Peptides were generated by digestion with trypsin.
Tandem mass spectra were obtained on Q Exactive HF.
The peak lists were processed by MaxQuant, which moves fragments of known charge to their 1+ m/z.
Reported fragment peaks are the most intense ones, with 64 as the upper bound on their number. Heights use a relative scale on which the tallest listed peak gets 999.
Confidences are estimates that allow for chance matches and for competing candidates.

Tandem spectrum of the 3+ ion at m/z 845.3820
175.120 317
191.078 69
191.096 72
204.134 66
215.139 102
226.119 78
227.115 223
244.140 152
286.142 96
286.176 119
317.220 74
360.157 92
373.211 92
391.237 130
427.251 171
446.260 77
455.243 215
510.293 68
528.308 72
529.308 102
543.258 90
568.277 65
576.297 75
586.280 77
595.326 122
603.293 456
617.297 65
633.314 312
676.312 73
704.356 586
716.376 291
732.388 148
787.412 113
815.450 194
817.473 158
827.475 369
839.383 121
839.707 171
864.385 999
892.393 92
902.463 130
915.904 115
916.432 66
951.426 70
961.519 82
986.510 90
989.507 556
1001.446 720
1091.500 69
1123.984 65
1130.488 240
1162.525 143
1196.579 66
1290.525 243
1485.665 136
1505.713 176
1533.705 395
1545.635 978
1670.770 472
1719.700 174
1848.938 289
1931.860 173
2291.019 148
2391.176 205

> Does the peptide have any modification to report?
Yes. Mods: carbamidomethylation on C13, carbamidomethylation on C16 and carbamidomethylation on C20.

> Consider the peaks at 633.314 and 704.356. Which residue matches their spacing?
The gap equals 71.042 and corresponds to alanine (A), which has a residue mass of 71.037.

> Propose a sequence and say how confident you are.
{"SRPFDLVSSPGTC(+57.02)EHC(+57.02)AGGC(+57.02)AIR": 0.99}

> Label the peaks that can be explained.
- 175.12: y_1
- 227.12: b_2-NH3
- 244.14: b_2
- 360.16: internal-PFD
- 576.30: y_5
- 603.29: b_5
- 633.31: y_6
- 704.36: y_7
- 716.38: b_6
- 815.45: b_7
- 839.38: p-H2O+++
- 839.71: p-NH3+++
- 864.39: y_8
- 902.46: b_8
- 915.90: b_16++
- 951.43: b_17++
- 961.52: a_9
- 989.51: b_9
- 1001.45: y_9
- 1123.98: b_21++
- 1130.49: y_10
- 1290.53: y_11
- 1505.71: a_14
- 1533.71: b_14
- 1545.64: y_14
- 1670.77: b_15
- 1719.70: y_16
- 1931.86: y_18
- 2291.02: y_21

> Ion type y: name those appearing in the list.
y1, y5, y6, y7, y8, y9, y10, y11, y14, y16, y18 and y21.

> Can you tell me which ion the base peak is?
The ion y_8 gives the peak at m/z 864.385; it corresponds to the last 8 residues (CAGGCAIR), charge 1+.

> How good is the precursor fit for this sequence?
The m/z calculates to 845.3826, so the error is -0.7 ppm.

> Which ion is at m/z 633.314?
That peak, m/z 633.314, is y_6: the last 6 residues (GGCAIR), charge 1+.